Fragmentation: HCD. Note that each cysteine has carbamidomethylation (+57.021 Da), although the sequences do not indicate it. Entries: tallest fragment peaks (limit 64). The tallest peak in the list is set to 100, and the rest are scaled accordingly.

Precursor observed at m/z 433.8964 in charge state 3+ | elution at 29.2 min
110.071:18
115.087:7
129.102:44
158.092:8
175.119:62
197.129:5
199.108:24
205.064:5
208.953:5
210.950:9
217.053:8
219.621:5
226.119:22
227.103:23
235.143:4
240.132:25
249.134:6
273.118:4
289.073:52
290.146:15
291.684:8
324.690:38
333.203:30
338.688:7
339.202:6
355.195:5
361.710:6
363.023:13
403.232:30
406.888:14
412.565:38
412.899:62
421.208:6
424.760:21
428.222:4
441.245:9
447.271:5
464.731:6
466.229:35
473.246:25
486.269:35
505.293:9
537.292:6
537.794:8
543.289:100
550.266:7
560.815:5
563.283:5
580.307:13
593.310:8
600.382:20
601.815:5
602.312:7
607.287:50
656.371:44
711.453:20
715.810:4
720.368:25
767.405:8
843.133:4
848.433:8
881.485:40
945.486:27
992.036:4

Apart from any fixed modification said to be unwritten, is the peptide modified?
Yes; oxidation on M8.

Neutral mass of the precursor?
Neutral mass: 1298.667 Da; formula: (m/z − 1.00728) × 3.

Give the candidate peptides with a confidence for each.
PEKPQLGM[Oxidation]IDR 0.99

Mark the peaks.
y1-NH3+ 158.092, y1+ 175.119, a2+ 199.108, b2+ 227.103, y2-NH3+ 273.118, y2+ 290.146, b6-NH3++ 338.688, int. PQL 339.202, b3+ 355.195, y3+ 403.232, precursor-CH4SO+++ 412.565, precursor-NH3+++ 428.222, y8-CH4SO++ 441.245, y8-NH3++ 464.731, y8++ 473.246, y4-CH4SO+ 486.269, y9-CH4SO++ 505.293, y9++ 537.292, y9++ iso1 537.794, y5-CH4SO+ 543.289, y4+ 550.266, b10++ 563.283, b5+ 580.307, y10++ 601.815, y10++ iso1 602.312, y5+ 607.287, y6-CH4SO+ 656.371, y6+ 720.368, y7+ 848.433, y8-CH4SO+ 881.485, y8+ 945.486

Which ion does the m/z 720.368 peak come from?
For m/z 720.368, the assignment is y6+: the last 6 residues (LGMIDR), charge 1+.

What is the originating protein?
Poly [ADP-ribose] polymerase 1 (PARP1, P09874), residues 146 to 156.

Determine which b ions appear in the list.
b2, b3, b5 and b10.

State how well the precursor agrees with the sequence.
m/z calculated: 433.8957. Resulting error: +1.6 ppm.